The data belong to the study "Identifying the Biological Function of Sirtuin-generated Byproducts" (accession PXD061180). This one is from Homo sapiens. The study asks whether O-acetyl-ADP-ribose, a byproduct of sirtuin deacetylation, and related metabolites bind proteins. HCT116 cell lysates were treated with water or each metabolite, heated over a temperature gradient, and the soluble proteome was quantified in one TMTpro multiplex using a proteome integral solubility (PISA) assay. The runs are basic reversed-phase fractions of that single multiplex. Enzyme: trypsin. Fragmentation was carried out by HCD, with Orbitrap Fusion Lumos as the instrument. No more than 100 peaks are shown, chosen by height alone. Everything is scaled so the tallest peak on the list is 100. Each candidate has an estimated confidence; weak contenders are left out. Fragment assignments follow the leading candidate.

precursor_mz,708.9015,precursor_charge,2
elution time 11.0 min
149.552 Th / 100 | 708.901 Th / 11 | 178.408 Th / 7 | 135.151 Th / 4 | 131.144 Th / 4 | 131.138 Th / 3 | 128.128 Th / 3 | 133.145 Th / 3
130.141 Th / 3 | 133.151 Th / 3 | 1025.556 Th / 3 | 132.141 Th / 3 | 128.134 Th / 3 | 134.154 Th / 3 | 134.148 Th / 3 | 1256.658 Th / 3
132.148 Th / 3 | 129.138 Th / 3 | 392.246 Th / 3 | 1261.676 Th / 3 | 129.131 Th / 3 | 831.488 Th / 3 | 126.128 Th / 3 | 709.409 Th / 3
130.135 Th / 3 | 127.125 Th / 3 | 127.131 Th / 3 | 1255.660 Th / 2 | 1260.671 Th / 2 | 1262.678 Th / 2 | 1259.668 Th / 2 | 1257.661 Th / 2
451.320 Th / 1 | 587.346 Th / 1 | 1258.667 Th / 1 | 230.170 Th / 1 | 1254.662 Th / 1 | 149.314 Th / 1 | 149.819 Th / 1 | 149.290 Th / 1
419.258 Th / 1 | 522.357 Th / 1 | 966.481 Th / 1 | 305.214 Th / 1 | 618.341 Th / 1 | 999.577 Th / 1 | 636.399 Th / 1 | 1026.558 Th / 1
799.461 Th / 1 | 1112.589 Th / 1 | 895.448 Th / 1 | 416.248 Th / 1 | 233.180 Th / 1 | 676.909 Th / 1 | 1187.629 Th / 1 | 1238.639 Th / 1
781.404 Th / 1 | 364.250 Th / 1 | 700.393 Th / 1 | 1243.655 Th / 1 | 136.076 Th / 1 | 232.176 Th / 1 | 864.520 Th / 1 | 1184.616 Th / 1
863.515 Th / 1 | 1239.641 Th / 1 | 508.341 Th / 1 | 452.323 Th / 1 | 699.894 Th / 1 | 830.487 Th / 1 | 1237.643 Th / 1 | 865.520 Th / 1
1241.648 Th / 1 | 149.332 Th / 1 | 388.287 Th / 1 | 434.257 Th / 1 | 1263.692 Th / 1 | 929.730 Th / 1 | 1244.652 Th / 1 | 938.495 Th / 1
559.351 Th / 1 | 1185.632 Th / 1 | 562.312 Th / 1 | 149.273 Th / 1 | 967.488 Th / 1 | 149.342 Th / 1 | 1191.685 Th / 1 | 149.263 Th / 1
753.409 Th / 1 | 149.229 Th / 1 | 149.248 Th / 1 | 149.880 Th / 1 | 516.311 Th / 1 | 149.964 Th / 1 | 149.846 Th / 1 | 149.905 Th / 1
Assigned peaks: 451.320 y1 +K(tmtpro); 522.357 y2 +A; 636.399 y3 +N; 799.461 y4 +Y; 1025.556 y6 +PE; 392.246 b1 +(tmtpro)-S; 618.341 b3 +PE; 781.404 b4 +Y; 895.448 b5 +N; 966.481 b6 +A; 364.250 a1; 753.409 a4; 938.495 a6; 699.894 prec-18^2; 700.393 prec-17^2; 708.901 prec^2; 136.076 imm Y; 305.214 whole tag; 126.128 tag reporter; 127.125 tag reporter; 127.131 tag reporter; 128.128 tag reporter; 128.134 tag reporter; 129.131 tag reporter; 129.138 tag reporter; 130.135 tag reporter; 130.141 tag reporter; 131.138 tag reporter; 131.144 tag reporter; 132.141 tag reporter; 132.148 tag reporter; 133.145 tag reporter; 133.151 tag reporter; 134.148 tag reporter; 134.154 tag reporter; 135.151 tag reporter; 452.323 y1+i; 709.409 prec^2+i; 967.488 b6+i; 1026.558 y6+i
Best candidate: (tmtpro)-SPEYNAK(tmtpro) [90%]
Calculated mass: 1415.7906 Da; Mass error: -1.5 ppm; Cleavages seen: 5 of 6; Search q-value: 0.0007; Protein match: Lysosomal alpha-mannosidase (MAN2B1, O00754); Position in protein: 284-290; Taxon: Homo sapiens; Precursor neutral mass: 1415.788 Da